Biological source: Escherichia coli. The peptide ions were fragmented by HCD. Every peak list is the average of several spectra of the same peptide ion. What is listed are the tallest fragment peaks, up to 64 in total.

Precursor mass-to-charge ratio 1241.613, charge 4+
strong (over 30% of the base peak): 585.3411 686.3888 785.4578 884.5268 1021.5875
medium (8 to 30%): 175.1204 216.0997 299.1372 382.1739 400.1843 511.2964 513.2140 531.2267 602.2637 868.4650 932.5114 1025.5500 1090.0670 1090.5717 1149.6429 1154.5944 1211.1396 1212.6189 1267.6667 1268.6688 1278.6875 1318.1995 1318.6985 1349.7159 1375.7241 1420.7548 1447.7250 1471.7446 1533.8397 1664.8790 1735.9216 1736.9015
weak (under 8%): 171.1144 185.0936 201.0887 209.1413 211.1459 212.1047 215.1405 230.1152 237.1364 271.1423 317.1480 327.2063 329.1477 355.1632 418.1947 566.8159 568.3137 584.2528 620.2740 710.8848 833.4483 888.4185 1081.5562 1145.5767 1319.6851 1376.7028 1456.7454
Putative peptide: ATTM(ox)AGGKC(cam)TQAALALAELC(cam)YNTLLEEGEKAM(ox)LAAEQHVVTPALER - about even
Fragment assignments: y1 = 175.12, int AE = 201.09, int HV-CO = 209.14, int TQ-H2O = 212.10, int TL = 215.14, int NT = 216.10, int TQ = 230.12, int HV = 237.14, int QAA = 271.14, int AALA = 327.21, int AEQ = 329.15, int AAEQ = 400.18, y9++ = 511.30, b6-H2O = 531.23, y10-NH3++ = 566.82, y5-NH3 = 568.31, y5 = 585.34, y6 = 686.39, y13++ = 710.88, y7 = 785.46, y8 = 884.53, y9 = 1021.59, y10 = 1149.64, y11 = 1278.69, y12 = 1349.72, y13 = 1420.75, y14 = 1533.84